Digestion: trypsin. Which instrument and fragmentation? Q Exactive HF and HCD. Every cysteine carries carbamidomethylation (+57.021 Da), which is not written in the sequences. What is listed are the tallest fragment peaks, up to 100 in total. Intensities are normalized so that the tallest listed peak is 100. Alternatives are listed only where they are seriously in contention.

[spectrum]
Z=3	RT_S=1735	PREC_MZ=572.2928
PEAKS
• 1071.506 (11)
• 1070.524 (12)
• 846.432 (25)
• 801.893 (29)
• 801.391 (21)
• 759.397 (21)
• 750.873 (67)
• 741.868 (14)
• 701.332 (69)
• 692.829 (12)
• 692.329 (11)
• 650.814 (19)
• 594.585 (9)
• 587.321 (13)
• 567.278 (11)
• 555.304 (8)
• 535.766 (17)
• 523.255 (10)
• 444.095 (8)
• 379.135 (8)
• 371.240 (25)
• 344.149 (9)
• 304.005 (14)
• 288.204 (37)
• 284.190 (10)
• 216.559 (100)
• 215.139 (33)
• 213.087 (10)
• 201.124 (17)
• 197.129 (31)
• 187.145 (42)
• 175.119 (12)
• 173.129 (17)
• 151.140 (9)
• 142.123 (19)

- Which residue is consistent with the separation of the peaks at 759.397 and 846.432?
  The two peaks differ by 87.035; this matches serine (S), residue mass 87.032.

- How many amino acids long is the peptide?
  Number of residues: 16.

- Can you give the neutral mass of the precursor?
  1713.857 Da = 3 × (m/z − 1.00728).

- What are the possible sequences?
  - ITVTTESHSTASEPVR - very strong

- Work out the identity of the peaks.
  m/z 701.33: y13++
m/z 750.87: y14++
m/z 187.15: a2+
m/z 215.14: b2+
m/z 197.13: b2-H2O+
m/z 801.89: y15++ M+1
m/z 846.43: y8+
m/z 371.24: y3+
m/z 759.40: y7+
m/z 801.39: y15++
m/z 650.81: y12++
m/z 173.13: int TV-CO
m/z 201.12: int TV
m/z 535.77: y10++
m/z 741.87: y14-H2O++
m/z 587.32: y5+
m/z 175.12: y1+
m/z 1070.52: y10+
m/z 692.83: y13-NH3++
m/z 692.33: y13-H2O++

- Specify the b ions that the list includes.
  b2.

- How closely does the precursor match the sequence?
  The calculated m/z is 572.2917, so the error is +1.9 ppm.

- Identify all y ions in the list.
  y1, y3, y5, y7, y8, y10, y12, y13, y14 and y15.

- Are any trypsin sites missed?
  Zero missed sites.